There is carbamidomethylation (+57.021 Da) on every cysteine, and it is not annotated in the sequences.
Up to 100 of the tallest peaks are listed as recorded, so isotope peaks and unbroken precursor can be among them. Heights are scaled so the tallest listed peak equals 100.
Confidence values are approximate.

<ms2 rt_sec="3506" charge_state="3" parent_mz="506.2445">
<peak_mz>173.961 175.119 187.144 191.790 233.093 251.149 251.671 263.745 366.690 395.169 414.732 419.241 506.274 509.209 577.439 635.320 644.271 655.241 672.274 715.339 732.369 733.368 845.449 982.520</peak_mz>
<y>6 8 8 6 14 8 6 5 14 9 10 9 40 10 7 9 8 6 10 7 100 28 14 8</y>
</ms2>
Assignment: YNEQHIPESPFR
How sure: 99%
Modified residues: none
Elemental formula: C68H97N19O21
Calculated monoisotopic mass: 1515.7106 Da
Intensity explained: 69%
Cleavages seen: 6 of 11
Protein: Filamin-A (BV898_02899, A0A1W0X6M3)
Residues: 2419-2430
Precursor neutral mass: 1515.712 Da
Residues the ladder does not order: Y1-Q4, E8-S9, P10-F11
Ions assigned: 175.12: y1, 251.15: internal HI, 366.69: y6^2+, 395.17: internal EQH, 419.24: y3, 509.21: internal NEQH, 635.32: y5, 655.24: b5-17, 672.27: b5, 715.34: y6-17, 732.37: y6, 733.37: y6 M+1, 845.45: y7, 982.52: y8

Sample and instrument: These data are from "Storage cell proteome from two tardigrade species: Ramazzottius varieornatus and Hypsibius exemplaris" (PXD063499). Species in the dataset: Ramazzottius varieornatus and Hypsibius exemplaris. Storage cells from 100 starved adults per replicate isolated in HBSS, filtered (35 µm), processed with iST kit (lysis, trypsin digestion); nanoLC C18 120 min gradient, Orbitrap Exploris 480 with FAIMS (CV -45/-60), DDA HCD. Recorded for this sample: material: storage cells; treatment: starved 48 h. The protein sample was treated with trypsin for digestion. Acquired on Orbitrap Exploris 480 with HCD.